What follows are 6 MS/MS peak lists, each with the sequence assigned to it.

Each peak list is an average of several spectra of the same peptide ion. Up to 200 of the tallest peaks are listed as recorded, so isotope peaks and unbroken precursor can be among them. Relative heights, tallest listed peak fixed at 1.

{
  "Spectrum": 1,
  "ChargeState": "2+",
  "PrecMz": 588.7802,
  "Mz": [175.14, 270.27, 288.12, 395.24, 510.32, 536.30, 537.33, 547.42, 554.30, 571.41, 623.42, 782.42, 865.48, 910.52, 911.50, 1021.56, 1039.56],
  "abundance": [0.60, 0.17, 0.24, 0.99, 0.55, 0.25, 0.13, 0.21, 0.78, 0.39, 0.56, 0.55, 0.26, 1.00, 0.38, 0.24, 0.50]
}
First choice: HETADIN(+0.98)TFK (very strong, 99%)
Fragment matches:
ion	m/z
y3+	395.24
y4+	510.32
b5-H2O+	536.30
b5+	554.30
y5+	623.42
b7+	782.42
b8-H2O+	865.48
y8+	910.52
y8+ isotope	911.50
y9-H2O+	1021.56
y9+	1039.56

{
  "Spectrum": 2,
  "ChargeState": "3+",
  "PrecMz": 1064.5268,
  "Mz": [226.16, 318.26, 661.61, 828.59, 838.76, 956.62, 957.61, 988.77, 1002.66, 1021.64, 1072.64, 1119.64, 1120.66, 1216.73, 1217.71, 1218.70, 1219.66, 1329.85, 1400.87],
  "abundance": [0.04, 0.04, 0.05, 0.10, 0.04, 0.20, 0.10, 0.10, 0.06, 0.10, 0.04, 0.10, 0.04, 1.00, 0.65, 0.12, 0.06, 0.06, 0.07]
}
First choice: GPQAPHHSPYFTINEDALPYGAAGQAALAAR (strong, 90%)
Fragment matches:
ion	m/z
b5++	226.16
y9+	828.59
y11+	956.62
y11+ isotope	957.61
b18++	988.77
b10+	1072.64
y12+	1119.64
y12+ isotope	1120.66
y13+	1216.73
y13+ isotope	1217.71
b11+	1219.66
y14+	1329.85
y15+	1400.87

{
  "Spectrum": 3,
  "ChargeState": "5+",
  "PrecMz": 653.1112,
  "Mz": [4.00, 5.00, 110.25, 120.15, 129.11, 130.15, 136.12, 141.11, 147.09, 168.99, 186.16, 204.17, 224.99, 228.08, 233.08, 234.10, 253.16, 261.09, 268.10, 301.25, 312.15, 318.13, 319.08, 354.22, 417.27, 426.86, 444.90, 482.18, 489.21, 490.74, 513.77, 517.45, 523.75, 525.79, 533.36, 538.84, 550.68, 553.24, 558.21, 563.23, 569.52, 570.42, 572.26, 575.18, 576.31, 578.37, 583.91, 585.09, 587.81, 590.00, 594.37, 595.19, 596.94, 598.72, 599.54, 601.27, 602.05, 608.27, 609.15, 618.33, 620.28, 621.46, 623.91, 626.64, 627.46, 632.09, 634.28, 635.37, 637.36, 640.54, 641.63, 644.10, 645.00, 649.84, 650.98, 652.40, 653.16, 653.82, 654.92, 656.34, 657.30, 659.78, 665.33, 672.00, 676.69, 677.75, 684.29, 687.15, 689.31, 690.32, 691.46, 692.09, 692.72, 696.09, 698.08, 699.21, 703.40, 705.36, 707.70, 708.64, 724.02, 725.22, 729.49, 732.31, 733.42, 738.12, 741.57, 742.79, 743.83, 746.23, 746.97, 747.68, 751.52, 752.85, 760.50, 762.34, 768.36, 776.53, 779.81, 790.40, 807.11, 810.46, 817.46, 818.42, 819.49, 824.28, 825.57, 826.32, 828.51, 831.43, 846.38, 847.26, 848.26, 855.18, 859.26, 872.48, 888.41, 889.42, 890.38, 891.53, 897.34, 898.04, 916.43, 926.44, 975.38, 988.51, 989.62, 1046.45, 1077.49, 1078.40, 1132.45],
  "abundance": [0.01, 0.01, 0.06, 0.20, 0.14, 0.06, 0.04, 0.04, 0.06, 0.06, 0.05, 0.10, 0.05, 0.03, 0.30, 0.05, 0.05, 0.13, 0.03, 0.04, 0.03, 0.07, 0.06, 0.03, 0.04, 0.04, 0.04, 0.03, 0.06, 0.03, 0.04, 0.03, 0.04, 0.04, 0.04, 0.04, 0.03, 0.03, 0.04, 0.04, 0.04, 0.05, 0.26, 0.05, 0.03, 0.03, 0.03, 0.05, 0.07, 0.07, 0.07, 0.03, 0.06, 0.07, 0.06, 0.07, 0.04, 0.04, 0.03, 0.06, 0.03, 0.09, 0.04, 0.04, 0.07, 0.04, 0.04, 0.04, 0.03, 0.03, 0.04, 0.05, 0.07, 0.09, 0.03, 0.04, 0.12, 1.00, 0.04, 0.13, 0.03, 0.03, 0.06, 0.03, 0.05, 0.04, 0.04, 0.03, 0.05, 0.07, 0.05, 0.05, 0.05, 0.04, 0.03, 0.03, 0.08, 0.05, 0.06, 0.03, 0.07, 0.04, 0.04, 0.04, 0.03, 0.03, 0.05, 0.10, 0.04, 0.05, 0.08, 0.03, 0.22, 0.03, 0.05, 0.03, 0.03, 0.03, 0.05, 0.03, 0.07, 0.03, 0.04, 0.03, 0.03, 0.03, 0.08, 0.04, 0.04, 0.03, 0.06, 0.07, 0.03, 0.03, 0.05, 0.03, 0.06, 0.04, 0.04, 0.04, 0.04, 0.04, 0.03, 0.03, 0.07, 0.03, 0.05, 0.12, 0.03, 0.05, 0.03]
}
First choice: FISSHDSAATDHTGGKPAVAN(+0.98)GGGHGAANGTVNGK (very strong, 98%)
Fragment matches:
ion	m/z
F immonium	120.15
y1-H2O+	129.11
y1+	147.09
y2+	204.17
a2+	233.08
b2+	261.09
y3+	318.13
y4+	417.27
b5+	572.26
y6+	575.18
precursor-H2O^5	649.84
y15++	656.34
b6+	687.15
y7+	689.31
y17++	741.57
b15++	742.79
y8+	760.50
y19++	825.57
y9+	831.43
y10+	888.41
b9+	916.43
b11+	1132.45

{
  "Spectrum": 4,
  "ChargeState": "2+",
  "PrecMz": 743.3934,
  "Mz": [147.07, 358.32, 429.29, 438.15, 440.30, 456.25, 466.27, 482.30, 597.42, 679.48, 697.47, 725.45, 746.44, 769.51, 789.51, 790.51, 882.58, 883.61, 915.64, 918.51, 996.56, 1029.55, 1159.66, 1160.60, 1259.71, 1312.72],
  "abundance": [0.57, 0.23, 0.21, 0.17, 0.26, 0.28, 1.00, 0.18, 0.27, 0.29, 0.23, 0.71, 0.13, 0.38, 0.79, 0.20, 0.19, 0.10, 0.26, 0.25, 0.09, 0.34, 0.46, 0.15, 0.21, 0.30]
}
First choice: KVVIQEPSDEVDK (very strong, 99%)
Fragment matches:
ion	m/z
y1+	147.07
b4+	440.30
b6-H2O+ or y12++	679.48
b6+	697.47
y7+	789.51
y7+ isotope	790.51
y8+	918.51
b9+	996.56
y9-NH3+	1029.55
y10+	1159.66
y10+ isotope	1160.60

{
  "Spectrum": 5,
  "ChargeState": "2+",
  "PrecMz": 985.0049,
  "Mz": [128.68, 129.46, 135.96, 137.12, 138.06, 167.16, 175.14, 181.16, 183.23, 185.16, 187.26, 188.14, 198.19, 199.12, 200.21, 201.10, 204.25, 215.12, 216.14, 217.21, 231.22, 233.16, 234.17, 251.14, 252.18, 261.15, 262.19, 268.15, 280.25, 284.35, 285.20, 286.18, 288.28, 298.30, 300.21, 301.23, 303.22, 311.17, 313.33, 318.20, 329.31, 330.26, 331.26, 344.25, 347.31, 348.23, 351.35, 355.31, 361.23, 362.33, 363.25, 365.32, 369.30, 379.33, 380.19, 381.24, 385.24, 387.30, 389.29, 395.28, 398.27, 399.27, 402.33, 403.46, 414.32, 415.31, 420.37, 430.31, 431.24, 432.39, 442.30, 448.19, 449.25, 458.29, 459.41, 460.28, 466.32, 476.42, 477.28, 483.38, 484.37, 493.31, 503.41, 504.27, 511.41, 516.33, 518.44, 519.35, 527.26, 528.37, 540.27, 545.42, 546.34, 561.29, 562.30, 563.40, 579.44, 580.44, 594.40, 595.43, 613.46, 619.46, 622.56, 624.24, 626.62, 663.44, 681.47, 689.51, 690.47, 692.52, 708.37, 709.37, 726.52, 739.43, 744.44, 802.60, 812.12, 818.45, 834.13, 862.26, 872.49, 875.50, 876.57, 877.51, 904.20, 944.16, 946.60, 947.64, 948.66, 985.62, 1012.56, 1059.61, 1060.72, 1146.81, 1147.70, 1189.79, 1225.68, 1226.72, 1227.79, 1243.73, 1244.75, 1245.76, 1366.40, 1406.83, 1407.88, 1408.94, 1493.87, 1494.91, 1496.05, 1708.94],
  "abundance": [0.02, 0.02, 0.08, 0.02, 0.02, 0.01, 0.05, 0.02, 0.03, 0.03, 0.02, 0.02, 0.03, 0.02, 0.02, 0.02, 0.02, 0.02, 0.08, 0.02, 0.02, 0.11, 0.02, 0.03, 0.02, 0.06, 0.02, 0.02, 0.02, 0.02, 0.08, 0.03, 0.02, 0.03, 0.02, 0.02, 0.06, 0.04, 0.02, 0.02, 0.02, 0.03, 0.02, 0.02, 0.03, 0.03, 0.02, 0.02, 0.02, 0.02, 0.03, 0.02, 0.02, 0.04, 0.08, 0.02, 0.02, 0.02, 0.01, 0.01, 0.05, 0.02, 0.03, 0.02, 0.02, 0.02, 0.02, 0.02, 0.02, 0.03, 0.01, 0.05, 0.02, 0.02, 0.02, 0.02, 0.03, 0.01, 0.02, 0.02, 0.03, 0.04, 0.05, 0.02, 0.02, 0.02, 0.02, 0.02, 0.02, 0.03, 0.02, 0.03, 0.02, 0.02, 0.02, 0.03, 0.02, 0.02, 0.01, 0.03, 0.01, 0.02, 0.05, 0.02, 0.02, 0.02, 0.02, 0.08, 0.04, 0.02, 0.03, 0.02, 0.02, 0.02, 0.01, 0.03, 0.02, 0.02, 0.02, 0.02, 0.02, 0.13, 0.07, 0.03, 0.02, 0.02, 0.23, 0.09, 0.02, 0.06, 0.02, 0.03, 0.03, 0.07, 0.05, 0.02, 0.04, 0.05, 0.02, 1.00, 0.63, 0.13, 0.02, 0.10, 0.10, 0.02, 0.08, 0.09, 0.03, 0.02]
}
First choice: FLSQSYPSIAGESVTNLR (very strong, 99%)
Fragment matches:
ion	m/z
y1+	175.14
a2+	233.16
b2+	261.15
y2+	288.28
b3-H2O+	330.26
b3+	348.23
y3+	402.33
y4+	503.41
y4+ isotope	504.27
b5-H2O+	545.42
b5+	563.40
y12++	622.56
y6+	689.51
y6+ isotope	690.47
b6-H2O+	708.37
y7+	818.45
y8+	875.50
y8+ isotope	876.57
y9+	946.60
y9+ isotope	947.64
y10+	1059.61
y11+	1146.81
y11+ isotope	1147.70
y12-H2O+	1225.68
y12-NH3+	1226.72
y12-NH3+ isotope	1227.79
y12+	1243.73
y12+ isotope	1244.75
y13+	1406.83
y13+ isotope	1407.88
y14+	1493.87
y14+ isotope	1494.91

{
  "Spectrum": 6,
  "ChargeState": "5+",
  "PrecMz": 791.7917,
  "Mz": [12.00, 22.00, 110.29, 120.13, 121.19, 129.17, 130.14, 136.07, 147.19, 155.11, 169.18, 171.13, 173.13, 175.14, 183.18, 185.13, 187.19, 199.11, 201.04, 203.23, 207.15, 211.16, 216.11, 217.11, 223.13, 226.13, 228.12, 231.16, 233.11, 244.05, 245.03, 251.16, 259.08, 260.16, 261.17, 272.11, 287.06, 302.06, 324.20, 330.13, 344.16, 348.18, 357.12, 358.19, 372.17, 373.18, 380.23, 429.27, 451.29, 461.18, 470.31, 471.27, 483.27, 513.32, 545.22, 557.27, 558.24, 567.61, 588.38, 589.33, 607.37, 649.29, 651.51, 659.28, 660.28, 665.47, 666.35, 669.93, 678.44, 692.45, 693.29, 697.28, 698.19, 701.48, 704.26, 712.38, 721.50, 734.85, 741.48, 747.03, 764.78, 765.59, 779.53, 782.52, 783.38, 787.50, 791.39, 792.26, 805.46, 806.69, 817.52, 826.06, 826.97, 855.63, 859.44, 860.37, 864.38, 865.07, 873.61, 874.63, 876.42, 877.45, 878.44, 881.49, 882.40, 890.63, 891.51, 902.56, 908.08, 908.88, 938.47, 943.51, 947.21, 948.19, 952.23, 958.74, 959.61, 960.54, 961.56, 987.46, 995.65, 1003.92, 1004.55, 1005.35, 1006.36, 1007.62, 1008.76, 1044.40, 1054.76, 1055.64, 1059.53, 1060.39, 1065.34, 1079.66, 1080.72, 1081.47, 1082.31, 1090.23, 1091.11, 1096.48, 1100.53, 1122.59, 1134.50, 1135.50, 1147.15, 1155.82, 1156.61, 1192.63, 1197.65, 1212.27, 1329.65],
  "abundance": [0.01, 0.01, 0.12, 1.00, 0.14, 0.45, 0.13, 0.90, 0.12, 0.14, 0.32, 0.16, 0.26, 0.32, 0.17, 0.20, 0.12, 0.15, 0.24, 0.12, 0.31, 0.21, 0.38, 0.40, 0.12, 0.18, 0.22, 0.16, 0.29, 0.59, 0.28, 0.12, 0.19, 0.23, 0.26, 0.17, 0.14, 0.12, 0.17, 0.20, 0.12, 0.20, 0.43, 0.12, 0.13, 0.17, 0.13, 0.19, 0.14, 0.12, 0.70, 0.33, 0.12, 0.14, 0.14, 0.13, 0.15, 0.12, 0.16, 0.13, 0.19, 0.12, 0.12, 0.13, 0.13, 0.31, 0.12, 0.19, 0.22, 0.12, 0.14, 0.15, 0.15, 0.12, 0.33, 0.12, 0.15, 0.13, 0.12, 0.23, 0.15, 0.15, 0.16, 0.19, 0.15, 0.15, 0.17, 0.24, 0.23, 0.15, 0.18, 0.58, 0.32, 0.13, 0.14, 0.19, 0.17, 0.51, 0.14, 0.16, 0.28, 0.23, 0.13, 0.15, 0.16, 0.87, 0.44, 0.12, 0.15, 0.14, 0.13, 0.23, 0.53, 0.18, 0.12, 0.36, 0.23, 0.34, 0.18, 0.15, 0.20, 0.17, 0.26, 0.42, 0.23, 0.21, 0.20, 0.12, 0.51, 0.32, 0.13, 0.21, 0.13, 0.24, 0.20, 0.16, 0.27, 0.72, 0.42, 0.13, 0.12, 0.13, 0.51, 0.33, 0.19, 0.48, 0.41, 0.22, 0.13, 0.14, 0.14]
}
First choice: KPTTEFTAEEYSFLMATN(+0.98)LESAYHLC(+57.02)QIAHPLLK (very strong, 99%)
Fragment matches:
ion	m/z
F immonium	120.13
y1-H2O+	129.17
Y immonium	136.07
y1+	147.19
b2+	226.13
y2+	260.16
y3+	373.18
y4+	470.31
b5+	557.27
y5+	607.37
b11++	649.29
y11++	665.47
y6+	678.44
b6+	704.26
b7+	805.46
y14++	826.06
b8+	876.42
y15++	890.63
y16++	947.21
b9-H2O+	987.46
y17++	1004.55
b9+	1005.35
b9+ isotope	1006.36
y18++	1054.76
y9+ or b19-H2O++	1079.66
b10+	1134.50
b10+ isotope	1135.50
y20++	1155.82
y10+	1192.63
y11+ or y23++	1329.65

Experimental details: Sample from Zea mays. Fragment ions were generated by HCD. Low-resolution MS/MS; allow 0.5 m/z on fragment masses.